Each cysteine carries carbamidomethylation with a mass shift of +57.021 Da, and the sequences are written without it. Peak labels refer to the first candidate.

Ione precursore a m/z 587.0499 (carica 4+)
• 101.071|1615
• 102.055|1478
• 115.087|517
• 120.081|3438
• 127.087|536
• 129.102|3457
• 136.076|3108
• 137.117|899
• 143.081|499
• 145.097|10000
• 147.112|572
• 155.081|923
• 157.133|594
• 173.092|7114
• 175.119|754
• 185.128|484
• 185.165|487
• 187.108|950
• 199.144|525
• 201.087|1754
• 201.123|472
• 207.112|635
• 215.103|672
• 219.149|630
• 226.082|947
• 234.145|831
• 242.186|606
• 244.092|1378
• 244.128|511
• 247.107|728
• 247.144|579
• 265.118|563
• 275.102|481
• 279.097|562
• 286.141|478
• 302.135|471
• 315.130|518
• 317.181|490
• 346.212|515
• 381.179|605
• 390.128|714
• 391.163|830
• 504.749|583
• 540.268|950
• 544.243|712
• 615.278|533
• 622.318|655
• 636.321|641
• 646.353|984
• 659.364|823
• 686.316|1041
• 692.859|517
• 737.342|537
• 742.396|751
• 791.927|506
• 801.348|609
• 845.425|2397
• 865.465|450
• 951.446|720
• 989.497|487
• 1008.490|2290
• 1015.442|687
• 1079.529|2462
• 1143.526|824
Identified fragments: y1 (147.112) | y2 (234.145) | y3 (381.179) | y4 (544.243) | y5 (615.278) | y6 (686.316) | y7 (801.348) | y9 (1015.442) | y10 (1143.526) | y11(2+) (636.321) | y12(2+) (692.859) | y13(2+) (742.396) | y14(2+) (791.927) | y15(2+) (865.465) | b2 (173.092) | b3 (244.128) | y1-H2O (129.102) | y3-CH4SO (317.181) | y6-CH4SO (622.318) | y7-CH4SO (737.342) | y9-CH4SO (951.446) | y10-CH4SO (1079.529) | b2-H2O (155.081) | a2 (145.097) | internal AA-CO (115.087) | internal AA (143.081) | internal DV-CO (187.108) | internal VV (199.144) | internal AE (201.087) | internal DV (215.103) | internal FV-CO (219.149) | internal EN-H2O (226.082) | internal LK (242.186) | internal EN (244.092) | internal FV (247.144) | internal VDA (286.141) | internal AEN (315.130) | internal FVV (346.212) | internal NEF (391.163) | immonium E (102.055) | immonium F (120.081) | immonium Y (136.076)
First choice: TAAENEFVVLKKDVDAAYM[Oxidation]SK
ID confidence: near certain
Other contenders: nothing close
Monoisotopic mass: 2344.1621 Da | Precursor mass error: +3.6 ppm | Share of listed intensity explained: 75% | Source protein: Keratin, type II cytoskeletal 7 (KRT7, P08729) | Organism: Homo sapiens | Residues the ladder does not order: T1-A2, E4-E6, D13-V14

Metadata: The sample analysed here came from Homo sapiens. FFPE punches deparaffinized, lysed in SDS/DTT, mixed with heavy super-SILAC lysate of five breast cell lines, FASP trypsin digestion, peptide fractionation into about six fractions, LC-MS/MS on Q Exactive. Experimental condition: material: breast tumour tissue (FFPE) spiked with super-SILAC mix. The sample was digested using trypsin. MS/MS fragmentation: HCD.